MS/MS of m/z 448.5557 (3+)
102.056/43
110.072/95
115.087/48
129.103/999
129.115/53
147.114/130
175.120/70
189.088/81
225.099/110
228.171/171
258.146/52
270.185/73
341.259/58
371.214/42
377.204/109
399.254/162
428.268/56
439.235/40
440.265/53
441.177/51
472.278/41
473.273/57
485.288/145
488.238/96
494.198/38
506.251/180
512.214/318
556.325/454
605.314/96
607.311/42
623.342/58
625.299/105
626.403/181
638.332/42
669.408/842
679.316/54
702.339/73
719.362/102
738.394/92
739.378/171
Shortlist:
- SHSEALNVETEK | 99%
Mods: none
Chemical formula: C55H90N16O23
Monoisotopic mass: 1342.6365 Da
Precursor mass error: +6.5 ppm
Intensity explained: 46%
Bonds covered: 8 of 11
Order not fixed by the main ion series: S1-H2, S3-E4, T10-E11
Identified fragments: 102.056 is imm E; 110.072 is imm H; 129.103 is y(1)-H2O; 147.114 is y(1); 225.099 is b(2); 258.146 is y(2)-H2O; 377.204 is y(3); 441.177 is b(4); 488.238 is y(4)-H2O; 494.198 is b(5)-H2O; 506.251 is y(4); 512.214 is b(5); 605.314 is y(5); 625.299 is b(6); 702.339 is y(6)-NH3; 719.362 is y(6)
Probable second peptide in the scan: VKIAGPGVR (2+, m/z 448.79): 175.120 is y(1); 228.171 is b(2); 341.259 is b(3); 428.268 is y(4); 485.288 is y(5); 556.325 is y(6); 669.408 is y(7)

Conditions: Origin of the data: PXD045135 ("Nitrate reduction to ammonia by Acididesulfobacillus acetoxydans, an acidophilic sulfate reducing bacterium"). Material from Acididesulfobacillus acetoxydans was analysed. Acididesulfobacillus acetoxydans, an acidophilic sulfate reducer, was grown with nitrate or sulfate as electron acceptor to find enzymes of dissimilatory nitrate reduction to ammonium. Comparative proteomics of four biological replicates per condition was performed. Sample details: strain: DSM 29876; material: cells; medium: anoxic basal medium with glycerol and yeast extract; time: mid-exponential phase; treatment: sulfate as electron acceptor (20 mM sulfate). Digestion was done with trypsin. Precursors were fragmented using HCD; instrument: Orbitrap Exploris 480.